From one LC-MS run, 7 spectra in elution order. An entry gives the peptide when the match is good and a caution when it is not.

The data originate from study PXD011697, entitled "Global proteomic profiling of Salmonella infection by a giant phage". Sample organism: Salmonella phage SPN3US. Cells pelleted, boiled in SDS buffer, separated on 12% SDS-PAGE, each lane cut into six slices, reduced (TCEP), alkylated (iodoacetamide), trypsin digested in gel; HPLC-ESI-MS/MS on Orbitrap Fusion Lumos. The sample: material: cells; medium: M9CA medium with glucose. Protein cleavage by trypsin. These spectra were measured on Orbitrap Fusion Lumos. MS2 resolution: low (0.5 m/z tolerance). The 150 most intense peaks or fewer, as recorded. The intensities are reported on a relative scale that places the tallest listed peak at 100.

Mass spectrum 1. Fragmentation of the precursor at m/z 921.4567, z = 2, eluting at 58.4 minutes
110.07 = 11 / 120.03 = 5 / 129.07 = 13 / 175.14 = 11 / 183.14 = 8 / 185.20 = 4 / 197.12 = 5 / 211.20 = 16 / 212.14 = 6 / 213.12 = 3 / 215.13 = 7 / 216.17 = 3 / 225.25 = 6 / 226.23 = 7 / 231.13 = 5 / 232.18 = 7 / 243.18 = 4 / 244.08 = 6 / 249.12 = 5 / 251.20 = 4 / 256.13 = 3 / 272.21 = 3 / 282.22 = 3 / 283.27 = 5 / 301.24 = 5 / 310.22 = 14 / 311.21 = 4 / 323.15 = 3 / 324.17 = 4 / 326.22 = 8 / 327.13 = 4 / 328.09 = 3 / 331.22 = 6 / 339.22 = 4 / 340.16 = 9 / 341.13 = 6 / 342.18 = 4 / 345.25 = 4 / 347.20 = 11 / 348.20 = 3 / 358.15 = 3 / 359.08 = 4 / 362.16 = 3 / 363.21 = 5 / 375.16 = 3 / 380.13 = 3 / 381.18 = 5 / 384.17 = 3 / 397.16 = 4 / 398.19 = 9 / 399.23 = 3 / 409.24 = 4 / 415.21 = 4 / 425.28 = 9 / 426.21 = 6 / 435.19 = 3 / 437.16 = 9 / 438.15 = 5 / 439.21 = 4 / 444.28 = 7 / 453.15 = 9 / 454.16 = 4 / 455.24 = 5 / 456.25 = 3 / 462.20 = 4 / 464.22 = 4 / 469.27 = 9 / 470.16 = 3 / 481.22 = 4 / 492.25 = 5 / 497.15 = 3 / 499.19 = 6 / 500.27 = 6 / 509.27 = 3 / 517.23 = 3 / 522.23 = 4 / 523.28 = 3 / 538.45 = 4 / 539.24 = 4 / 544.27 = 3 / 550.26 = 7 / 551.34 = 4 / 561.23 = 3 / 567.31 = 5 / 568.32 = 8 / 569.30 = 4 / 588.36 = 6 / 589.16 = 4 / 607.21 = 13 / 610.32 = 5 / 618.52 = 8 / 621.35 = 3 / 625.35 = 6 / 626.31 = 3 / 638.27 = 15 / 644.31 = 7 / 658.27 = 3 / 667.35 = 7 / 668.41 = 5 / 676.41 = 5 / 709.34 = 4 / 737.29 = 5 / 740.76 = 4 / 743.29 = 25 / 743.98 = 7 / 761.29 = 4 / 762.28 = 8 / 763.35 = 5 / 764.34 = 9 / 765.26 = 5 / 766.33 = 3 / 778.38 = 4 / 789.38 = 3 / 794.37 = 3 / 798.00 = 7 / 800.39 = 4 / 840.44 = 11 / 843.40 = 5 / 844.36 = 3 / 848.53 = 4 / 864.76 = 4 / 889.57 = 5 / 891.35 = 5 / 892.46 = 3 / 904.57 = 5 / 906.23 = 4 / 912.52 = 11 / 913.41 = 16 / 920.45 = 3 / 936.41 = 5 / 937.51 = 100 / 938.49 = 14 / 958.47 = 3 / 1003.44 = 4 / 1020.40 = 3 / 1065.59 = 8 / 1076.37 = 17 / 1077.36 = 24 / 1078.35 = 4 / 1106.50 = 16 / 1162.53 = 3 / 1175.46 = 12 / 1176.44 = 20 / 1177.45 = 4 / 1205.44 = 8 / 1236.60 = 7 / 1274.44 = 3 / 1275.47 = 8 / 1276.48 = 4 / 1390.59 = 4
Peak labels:
- 175.14: y1 +R
- 347.20: y3 +TA
- 462.20: y4 +D
- 625.35: y5 +Y
- 762.28: y6 +H
- 891.35: y7 +E
- 1076.37: y9 +GQ
- 1175.46: y10 +V
- 638.27: y11(2+) +V
- 743.29: y13(2+) +PL
- 243.18: b2 +Q(+0.98)L
- 358.15: b3 +D
- 455.24: b4 +P
- 568.32: b5 +L
- 667.35: b6 +V
- 607.21: y5-18
- 340.16: b3-18
- 437.16: b4-18
- 550.26: b5-18
- 215.13: a2
- 912.52: precursor-18(2+)
- 110.07: imm(H)
- 626.31: y5 isotope
- 763.35: y6 isotope
- 892.46: y7 isotope
Likeliest peptide: Q(+0.98)LDPLVVGQEHYDTAR
Reliability: probable
Also possible: QLDPLVVGQ(+0.98)EHYDTAR - unlikely

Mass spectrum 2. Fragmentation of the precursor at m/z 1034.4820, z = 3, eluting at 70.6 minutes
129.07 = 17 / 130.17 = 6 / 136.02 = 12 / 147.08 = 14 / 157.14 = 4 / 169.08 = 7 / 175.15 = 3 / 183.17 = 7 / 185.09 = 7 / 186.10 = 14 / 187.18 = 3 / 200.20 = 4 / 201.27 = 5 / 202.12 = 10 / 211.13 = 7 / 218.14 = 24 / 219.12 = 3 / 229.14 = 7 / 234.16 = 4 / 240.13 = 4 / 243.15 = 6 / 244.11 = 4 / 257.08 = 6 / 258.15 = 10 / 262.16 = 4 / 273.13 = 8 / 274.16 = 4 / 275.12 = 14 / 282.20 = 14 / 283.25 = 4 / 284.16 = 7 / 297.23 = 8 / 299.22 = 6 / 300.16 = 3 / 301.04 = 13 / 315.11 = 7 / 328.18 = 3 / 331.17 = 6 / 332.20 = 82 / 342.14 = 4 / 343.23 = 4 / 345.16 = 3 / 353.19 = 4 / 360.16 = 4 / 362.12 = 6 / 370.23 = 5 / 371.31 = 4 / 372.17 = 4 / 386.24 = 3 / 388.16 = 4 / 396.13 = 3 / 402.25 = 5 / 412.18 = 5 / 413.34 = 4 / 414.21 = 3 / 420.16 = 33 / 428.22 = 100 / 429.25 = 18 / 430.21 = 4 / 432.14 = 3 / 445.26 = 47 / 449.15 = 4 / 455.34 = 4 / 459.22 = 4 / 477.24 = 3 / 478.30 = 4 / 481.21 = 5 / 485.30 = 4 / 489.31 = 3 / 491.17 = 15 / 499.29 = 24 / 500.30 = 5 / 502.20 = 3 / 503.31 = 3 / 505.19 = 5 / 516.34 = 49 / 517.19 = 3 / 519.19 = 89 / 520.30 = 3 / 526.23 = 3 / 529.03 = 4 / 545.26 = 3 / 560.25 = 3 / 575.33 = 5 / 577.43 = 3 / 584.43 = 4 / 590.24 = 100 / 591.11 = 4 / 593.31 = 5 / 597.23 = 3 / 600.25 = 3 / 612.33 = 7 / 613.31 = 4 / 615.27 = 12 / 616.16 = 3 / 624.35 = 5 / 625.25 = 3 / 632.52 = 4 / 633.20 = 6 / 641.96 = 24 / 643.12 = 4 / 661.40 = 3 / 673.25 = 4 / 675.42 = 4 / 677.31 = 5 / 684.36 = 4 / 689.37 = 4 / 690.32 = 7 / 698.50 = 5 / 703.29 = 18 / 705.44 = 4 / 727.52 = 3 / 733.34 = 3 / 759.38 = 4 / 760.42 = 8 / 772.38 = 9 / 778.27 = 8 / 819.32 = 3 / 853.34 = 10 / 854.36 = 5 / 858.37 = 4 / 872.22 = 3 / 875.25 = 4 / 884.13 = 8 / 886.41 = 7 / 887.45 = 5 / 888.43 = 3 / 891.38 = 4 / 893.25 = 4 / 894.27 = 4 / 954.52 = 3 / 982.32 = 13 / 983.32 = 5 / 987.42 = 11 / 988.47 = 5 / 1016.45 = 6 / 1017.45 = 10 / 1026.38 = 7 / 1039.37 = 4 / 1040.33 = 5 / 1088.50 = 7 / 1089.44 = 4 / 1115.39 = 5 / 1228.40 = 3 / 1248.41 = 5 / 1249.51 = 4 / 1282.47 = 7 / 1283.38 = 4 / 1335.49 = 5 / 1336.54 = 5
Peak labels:
- 147.08: y1 +K
- 218.14: y2 +A
- 331.17: y3 +L
- 428.22: y4 +P
- 499.29: y5 +A
- 612.33: y6 +L
- 772.38: y7 +C(+57.02)
- 886.41: y8 +N
- 987.42: y9 +T
- 1088.50: y10 +T
- 129.07: b2 +GA
- 243.15: b3 +N
- 505.19: b5 +FD
- 690.32: b6 +K(+57.02)
- 853.34: b7 +Y
- 982.32: b8 +E
- 1039.37: b9 +G
- 1282.47: b11 +QD
- 641.96: b11(2+)
- 372.17: b4-18
- 136.02: imm(Y)
- 429.25: y4 isotope
- 500.30: y5 isotope
- 854.36: b7 isotope
- 887.45: y8 isotope
- 983.32: b8 isotope
- 988.47: y9 isotope
- 1089.44: y10 isotope
- 1283.38: b11 isotope
Likeliest peptide: GANFDK(+57.02)YEGQDIVSNASC(+57.02)TTNC(+57.02)LAPLAK
Reliability: possible
Also possible: (+57.02)-GANFDKYEGQDIVSNASC(+57.02)TTNC(+57.02)LAPLAK - unlikely

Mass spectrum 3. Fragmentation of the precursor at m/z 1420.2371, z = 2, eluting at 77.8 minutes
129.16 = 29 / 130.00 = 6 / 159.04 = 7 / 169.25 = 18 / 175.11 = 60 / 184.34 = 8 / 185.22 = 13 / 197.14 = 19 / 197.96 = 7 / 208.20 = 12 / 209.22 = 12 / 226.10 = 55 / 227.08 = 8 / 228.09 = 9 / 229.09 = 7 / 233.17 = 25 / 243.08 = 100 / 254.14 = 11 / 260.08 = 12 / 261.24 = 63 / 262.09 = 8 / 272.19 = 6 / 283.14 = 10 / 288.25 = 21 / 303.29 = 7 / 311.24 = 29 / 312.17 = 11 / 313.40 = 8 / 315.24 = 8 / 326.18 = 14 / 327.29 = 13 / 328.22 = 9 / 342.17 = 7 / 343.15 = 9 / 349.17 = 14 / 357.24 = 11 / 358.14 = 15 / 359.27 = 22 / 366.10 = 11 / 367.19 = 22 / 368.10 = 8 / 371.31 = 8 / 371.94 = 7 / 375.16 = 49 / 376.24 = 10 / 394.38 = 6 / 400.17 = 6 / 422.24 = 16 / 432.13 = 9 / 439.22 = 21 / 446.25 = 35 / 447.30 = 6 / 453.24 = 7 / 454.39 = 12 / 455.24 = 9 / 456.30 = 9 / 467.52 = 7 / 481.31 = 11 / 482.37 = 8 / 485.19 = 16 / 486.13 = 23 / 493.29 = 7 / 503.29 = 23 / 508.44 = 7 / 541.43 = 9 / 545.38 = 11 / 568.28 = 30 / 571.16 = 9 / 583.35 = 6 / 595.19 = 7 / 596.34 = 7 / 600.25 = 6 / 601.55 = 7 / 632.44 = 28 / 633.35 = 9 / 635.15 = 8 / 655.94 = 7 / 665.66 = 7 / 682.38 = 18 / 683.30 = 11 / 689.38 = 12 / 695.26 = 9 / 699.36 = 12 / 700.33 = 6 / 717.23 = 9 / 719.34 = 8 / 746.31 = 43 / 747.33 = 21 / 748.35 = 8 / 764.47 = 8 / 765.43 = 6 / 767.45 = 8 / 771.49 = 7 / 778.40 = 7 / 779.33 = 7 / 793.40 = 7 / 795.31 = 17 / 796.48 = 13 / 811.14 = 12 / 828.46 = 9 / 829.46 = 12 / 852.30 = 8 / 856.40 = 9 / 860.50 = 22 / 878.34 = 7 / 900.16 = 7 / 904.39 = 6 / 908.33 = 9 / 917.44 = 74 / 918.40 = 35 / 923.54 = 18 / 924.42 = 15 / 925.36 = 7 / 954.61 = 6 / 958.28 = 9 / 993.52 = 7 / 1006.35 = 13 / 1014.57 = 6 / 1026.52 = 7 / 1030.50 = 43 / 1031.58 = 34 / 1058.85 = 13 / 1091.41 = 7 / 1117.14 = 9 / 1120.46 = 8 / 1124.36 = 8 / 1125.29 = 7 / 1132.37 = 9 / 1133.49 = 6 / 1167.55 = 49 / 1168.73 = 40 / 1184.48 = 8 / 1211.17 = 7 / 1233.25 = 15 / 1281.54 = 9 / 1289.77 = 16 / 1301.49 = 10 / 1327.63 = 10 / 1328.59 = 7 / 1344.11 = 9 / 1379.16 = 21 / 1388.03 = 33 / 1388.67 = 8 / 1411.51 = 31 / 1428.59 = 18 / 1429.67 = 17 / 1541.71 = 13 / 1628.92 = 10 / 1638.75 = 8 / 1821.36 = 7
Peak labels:
- 175.11: y1 +R
- 288.25: y2 +I
- 359.27: y3 +A
- 446.25: y4 +S
- 545.38: y5 +V
- 632.44: y6 +S
- 689.38: y7 +G
- 746.31: y8 +G
- 860.50: y9 +N
- 917.44: y10 +G
- 1030.50: y11 +L
- 1327.63: y13 +C(+57.02)H
- 1428.59: y14 +T
- 1541.71: y15 +I
- 771.49: y15(2+)
- 1289.77: y24(2+)
- 261.24: b2 +M(+15.99)L
- 375.16: b3 +N
- 503.29: b4 +K
- 600.25: b5 +P
- 699.36: b6 +V
- 828.46: b7 +E
- 1184.48: b10 +ELN
- 342.17: y3-17
- 243.08: b2-18
- 357.24: b3-18
- 358.14: b3-17
- 485.19: b4-18
- 583.35: b5-17
- 682.38: b6-17
- 233.17: a2
- 1167.55: y12 or b10-17
- 376.24: b3 isotope
- 447.30: y4 isotope
- 633.35: y6 isotope
- 700.33: b6 isotope
- 747.33: y8 isotope
- 918.40: y10 isotope
- 1031.58: y11 isotope
- 1328.59: y13 isotope
- 1429.67: y14 isotope
Likeliest peptide: M(+15.99)LNKPVEELNIITC(+57.02)HLGNGGSVSAIR with an M+1 precursor
Reliability: confident

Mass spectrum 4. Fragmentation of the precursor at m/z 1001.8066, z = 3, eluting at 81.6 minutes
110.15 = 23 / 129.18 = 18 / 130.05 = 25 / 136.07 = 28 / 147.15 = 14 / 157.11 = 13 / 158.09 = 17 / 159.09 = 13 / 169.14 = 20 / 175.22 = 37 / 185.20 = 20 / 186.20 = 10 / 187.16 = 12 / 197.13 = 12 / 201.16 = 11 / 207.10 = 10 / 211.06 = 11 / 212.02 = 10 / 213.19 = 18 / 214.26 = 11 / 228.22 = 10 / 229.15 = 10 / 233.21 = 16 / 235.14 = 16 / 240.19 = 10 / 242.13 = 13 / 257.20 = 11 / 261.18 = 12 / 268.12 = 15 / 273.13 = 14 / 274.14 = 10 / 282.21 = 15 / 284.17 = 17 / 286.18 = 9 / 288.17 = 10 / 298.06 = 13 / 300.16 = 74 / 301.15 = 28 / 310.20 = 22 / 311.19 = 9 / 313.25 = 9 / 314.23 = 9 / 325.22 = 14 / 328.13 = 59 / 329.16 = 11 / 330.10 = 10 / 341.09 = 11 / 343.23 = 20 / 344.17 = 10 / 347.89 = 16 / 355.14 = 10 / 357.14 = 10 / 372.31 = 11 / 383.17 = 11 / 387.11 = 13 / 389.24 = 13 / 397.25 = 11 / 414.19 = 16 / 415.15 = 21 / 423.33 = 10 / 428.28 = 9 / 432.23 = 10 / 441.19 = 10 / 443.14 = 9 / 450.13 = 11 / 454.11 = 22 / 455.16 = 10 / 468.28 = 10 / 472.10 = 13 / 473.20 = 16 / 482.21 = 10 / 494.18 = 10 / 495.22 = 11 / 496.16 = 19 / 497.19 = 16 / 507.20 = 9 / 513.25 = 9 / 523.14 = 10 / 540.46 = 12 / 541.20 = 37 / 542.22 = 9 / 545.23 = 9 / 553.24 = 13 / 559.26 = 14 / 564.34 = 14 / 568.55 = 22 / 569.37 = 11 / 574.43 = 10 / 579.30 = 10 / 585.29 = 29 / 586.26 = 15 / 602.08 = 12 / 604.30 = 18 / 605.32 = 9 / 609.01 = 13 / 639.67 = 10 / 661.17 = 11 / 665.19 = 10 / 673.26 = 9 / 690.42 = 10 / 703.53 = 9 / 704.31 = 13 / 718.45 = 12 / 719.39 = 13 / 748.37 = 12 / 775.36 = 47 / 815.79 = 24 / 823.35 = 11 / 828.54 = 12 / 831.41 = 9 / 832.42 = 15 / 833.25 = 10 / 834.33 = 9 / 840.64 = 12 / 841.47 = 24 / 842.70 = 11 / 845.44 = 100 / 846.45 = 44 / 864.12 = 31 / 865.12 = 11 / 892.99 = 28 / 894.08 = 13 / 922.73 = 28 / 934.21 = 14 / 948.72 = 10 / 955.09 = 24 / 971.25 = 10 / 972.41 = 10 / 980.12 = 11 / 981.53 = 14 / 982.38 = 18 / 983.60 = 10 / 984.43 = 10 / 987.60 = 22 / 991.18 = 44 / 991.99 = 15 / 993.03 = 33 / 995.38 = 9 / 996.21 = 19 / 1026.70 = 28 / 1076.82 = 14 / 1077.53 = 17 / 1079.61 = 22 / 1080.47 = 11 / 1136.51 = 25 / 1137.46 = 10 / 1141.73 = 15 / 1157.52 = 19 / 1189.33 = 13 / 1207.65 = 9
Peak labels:
- 175.22: y1 +R
- 274.14: y2 +V
- 585.29: y5 +PTI
- 748.37: y6 +Y
- 845.44: y7 +P
- 1079.61: y9 +PH
- 1136.51: y10 +G
- 1207.65: y11 +A
- 690.42: y13(2+) +TA
- 775.36: y15(2+) +LG
- 991.18: y18(2+) +HYM
- 1026.70: y19(2+) +A
- 1141.73: y21(2+) +ET
- 864.12: y24(3+) +GSY
- 328.13: b2 +(+26.02)-DW
- 415.15: b3 +S
- 472.10: b4 +G
- 559.26: b5 +S
- 157.11: y1-18
- 454.11: b4-18
- 541.20: b5-18
- 300.16: a2
- 387.11: a3 or y3
- 136.07: imm(Y)
- 159.09: imm(W)
- 542.22: b5-18 isotope
- 846.45: y7 isotope
- 1080.47: y9 isotope
- 1137.46: y10 isotope
Likeliest peptide: (+26.02)-DWSGSYETAHYMLGTAAGPHPYPTIVR
Reliability: probable

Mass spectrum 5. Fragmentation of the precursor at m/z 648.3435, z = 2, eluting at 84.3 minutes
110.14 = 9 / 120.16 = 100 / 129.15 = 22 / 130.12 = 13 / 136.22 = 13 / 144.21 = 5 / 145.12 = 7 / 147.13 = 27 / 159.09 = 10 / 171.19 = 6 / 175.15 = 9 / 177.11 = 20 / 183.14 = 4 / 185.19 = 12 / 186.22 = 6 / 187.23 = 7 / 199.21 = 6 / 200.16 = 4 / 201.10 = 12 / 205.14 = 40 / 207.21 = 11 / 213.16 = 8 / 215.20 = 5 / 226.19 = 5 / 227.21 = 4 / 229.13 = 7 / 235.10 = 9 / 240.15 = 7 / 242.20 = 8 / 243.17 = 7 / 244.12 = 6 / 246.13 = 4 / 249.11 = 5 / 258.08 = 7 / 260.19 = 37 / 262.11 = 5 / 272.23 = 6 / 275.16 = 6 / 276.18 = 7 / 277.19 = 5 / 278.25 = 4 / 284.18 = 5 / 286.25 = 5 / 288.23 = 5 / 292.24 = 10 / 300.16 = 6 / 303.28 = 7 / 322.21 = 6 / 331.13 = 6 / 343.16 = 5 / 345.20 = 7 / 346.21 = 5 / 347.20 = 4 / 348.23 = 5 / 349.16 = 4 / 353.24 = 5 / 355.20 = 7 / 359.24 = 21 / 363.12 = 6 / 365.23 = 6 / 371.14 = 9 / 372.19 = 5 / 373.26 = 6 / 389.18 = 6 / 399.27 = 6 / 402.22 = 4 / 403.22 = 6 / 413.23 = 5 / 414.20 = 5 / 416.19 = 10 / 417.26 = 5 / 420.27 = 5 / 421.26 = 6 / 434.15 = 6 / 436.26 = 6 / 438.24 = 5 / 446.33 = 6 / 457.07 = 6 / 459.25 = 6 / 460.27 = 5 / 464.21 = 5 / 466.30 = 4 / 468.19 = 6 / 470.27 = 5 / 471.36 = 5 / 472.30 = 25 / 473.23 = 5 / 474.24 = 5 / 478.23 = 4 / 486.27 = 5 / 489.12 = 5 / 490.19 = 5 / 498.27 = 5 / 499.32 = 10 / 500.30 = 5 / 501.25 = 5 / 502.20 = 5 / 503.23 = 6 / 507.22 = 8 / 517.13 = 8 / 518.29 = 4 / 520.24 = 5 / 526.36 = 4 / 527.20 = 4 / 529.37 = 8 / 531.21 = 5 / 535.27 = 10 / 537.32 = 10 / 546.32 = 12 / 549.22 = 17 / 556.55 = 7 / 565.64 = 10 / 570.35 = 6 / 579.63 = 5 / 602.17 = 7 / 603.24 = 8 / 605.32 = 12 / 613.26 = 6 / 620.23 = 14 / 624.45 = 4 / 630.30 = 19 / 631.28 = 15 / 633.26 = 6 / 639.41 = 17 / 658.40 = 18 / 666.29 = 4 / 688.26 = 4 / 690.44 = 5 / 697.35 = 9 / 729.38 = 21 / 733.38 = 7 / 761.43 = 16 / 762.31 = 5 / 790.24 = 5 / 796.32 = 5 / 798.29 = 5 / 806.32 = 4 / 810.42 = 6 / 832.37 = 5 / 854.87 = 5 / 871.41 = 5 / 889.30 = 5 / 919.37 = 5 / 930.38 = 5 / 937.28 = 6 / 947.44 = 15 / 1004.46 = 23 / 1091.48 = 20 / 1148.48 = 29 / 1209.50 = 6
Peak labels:
- 147.13: y1 +K
- 260.19: y2 +L
- 359.24: y3 +V
- 472.30: y4 +L
- 658.40: y5 +W
- 729.38: y6 +A
- 947.44: y7 +W(+31.99)
- 1004.46: y8 +G
- 1091.48: y9 +S
- 546.32: y9(2+)
- 1148.48: y10 +G
- 205.14: b2 +FG
- 129.15: y1-18
- 331.13: b4-18
- 549.22: b5-18
- 620.23: b6-18
- 806.32: b7-18
- 919.37: b8-18
- 177.11: a2
- 639.41: precursor-18(2+)
- 159.09: imm(W)
- 473.23: y4 isotope
Likeliest peptide: FGSGW(+31.99)AWLVLK
Reliability: likely
Also possible: FGSGWAW(+31.99)LVLK - unlikely

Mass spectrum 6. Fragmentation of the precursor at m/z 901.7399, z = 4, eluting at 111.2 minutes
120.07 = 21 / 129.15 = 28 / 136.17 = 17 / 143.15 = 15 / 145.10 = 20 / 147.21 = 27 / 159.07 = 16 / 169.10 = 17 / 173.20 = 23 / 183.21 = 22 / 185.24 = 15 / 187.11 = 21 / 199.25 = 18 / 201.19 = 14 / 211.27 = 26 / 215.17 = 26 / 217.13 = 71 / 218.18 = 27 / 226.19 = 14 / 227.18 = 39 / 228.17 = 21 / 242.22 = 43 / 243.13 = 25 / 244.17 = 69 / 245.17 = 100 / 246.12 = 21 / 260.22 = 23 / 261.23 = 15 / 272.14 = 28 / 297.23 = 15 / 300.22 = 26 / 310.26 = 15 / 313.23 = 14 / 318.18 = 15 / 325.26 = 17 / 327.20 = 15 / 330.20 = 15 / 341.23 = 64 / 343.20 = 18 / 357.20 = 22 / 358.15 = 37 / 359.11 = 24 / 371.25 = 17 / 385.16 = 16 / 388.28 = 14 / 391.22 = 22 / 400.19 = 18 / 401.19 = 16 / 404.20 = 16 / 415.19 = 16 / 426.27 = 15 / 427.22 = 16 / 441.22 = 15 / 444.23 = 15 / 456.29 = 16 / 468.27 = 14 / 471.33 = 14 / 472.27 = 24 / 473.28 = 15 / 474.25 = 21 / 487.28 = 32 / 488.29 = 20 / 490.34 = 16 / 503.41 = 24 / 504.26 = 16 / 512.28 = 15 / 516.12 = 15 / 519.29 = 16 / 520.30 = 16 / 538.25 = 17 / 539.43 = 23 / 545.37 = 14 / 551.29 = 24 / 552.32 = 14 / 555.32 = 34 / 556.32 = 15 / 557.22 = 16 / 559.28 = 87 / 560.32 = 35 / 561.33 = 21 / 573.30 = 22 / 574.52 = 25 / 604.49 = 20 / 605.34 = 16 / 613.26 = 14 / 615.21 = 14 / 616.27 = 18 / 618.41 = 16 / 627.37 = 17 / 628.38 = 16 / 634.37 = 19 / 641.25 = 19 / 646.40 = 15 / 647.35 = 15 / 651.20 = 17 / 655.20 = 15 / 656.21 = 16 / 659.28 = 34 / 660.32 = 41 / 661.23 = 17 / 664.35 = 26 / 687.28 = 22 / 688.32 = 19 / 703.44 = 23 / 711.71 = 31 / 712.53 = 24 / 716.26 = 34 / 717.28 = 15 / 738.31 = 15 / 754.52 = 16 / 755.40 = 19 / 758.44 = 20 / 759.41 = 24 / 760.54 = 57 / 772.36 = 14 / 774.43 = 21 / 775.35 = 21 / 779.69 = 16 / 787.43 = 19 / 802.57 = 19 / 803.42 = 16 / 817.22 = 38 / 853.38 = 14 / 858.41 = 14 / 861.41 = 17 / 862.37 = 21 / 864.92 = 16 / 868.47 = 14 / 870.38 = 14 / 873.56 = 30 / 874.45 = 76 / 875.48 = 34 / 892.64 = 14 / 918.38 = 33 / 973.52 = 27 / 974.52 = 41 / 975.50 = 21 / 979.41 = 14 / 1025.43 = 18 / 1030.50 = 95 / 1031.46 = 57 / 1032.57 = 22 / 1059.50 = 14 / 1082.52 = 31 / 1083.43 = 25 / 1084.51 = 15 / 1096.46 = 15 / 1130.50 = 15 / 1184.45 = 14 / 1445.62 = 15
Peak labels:
- 147.21: y1 +K
- 260.22: y2 +L
- 391.22: y3 +M
- 559.28: y5 +PA
- 660.32: y6 +T
- 759.41: y7 +V
- 874.45: y8 +D
- 973.52: y9 +V
- 487.28: y9(2+)
- 1030.50: y10 +G
- 215.17: b2 +IT
- 456.29: b4 +LQ
- 1082.52: b10
- 711.71: b13(2+) +PEN
- 760.54: b14(2+) +P
- 817.22: b15(2+) +I
- 873.56: b16(2+) +I
- 242.22: y2-18
- 444.23: y4-18
- 187.11: a2
- 300.22: a3
- 120.07: imm(F)
- 560.32: y5 isotope
- 661.23: y6 isotope
- 875.48: y8 isotope
- 1031.46: y10 isotope
- 1083.43: b10 isotope
Likeliest peptide: ITLQN(+0.98)GKLNVPENPIIPFIEGDGIGVDVTPAMLK
Reliability: possible
Also possible: ITLQNGKLN(+0.98)VPENPIIPFIEGDGIGVDVTPAMLK - unlikely; ITLQNGKLNVPEN(+0.98)PIIPFIEGDGIGVDVTPAMLK - unlikely; ITLQ(+0.98)NGKLNVPENPIIPFIEGDGIGVDVTPAMLK - unlikely

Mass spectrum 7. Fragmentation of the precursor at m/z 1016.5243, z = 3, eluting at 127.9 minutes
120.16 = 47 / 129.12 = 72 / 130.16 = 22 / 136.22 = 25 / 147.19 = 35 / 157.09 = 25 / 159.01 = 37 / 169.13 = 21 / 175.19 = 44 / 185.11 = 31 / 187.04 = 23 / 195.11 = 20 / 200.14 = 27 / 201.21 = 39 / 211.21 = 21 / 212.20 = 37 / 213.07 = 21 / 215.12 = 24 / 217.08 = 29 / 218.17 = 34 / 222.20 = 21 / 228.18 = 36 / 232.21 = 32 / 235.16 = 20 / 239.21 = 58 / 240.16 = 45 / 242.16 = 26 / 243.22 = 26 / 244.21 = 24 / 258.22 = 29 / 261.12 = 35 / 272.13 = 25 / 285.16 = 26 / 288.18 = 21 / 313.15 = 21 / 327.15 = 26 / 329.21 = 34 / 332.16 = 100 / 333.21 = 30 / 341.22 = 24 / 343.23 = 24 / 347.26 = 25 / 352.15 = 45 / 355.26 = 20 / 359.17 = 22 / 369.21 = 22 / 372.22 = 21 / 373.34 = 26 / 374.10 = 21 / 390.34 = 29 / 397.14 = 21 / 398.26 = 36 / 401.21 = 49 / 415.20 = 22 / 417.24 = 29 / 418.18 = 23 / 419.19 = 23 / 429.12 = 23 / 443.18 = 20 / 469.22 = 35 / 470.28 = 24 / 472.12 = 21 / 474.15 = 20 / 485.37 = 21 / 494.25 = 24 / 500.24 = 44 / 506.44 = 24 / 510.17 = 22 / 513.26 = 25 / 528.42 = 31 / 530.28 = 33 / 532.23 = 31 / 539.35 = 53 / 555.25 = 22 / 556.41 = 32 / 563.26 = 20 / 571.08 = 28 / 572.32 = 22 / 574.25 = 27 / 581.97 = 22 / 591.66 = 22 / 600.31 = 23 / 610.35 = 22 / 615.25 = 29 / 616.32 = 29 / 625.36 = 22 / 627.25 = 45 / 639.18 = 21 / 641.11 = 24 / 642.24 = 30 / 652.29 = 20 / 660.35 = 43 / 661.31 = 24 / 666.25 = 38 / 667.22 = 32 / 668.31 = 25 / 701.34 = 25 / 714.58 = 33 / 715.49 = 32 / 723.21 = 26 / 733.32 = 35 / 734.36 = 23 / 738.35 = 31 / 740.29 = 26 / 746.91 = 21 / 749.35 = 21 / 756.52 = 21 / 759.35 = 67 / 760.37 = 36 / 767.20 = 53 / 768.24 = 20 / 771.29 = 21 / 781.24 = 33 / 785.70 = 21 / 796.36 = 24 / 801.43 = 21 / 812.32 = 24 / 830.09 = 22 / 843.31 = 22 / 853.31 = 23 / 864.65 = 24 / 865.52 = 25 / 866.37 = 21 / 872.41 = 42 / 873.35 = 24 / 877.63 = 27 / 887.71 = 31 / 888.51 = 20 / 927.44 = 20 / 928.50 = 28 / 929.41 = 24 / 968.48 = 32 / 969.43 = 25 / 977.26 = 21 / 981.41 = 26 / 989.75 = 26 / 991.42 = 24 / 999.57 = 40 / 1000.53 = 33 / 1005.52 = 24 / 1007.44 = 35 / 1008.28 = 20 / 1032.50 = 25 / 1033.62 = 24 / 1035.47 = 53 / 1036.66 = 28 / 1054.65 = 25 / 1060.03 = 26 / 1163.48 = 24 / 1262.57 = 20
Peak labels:
- 175.19: y1 +R
- 288.18: y2 +L
- 539.35: y4 +HN
- 781.24: y6 +LE
- 999.57: y8 +AM(+15.99)
- 1035.47: y18(2+)
- 239.21: b2 +TH
- 120.16: b2(2+)
- 352.15: b3 +L
- 666.25: b6 +QDA
- 1060.03: b20(2+)
- 749.35: b7-18
- 211.21: a2
- 928.50: y7 or y16(2+)
- 159.01: imm(W)
Likeliest peptide: THLQDATPLTLGQEISGWVAM(+15.99)LEHNLR with an M+1 precursor
Reliability: confident